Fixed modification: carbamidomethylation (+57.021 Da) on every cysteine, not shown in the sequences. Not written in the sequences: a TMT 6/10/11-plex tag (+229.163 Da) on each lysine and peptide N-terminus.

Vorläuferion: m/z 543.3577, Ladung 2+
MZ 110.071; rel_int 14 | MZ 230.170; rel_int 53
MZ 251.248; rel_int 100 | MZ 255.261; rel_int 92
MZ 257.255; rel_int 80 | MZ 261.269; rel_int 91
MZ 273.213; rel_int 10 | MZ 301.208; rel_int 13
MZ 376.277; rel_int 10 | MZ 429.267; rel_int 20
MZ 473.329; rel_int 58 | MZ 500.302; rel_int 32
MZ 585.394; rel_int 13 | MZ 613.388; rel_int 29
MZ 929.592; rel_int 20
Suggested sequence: AAGLAPK (very high, 98%)
Mods: only the fixed ones
Calculated monoisotopic mass: 1084.7010 Da
Error: -0.2 ppm
Explained intensity: 33%
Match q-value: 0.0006
Observed mass: 1084.701 Da
Residues the ladder does not order: A2-G3, L4-A5
Fragment annotation:
| m/z | ion |
|---|---|
| 230.170 | intact tag |
| 273.213 | a1 |
| 301.208 | b1 |
| 376.277 | y1 |
| 429.267 | b3 |
| 473.329 | y2 |
| 585.394 | a5 |
| 613.388 | b5 |

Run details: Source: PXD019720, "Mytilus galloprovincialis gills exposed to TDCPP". Material from Mytilus galloprovincialis was analysed. Mediterranean mussels were exposed for 7 and 28 days to seawater (control), an acetone solvent control, or 10 µg/L of the flame retardant TDCPP, and their gill proteomes were compared. Gill protein pools from the six treatments were labelled with TMT 6-plex, with one pool per treatment in each of three multiplexed experiments. Each experiment was split into eight high-pH reversed-phase fractions. The protease here was trypsin. Spectra from LTQ Orbitrap Elite.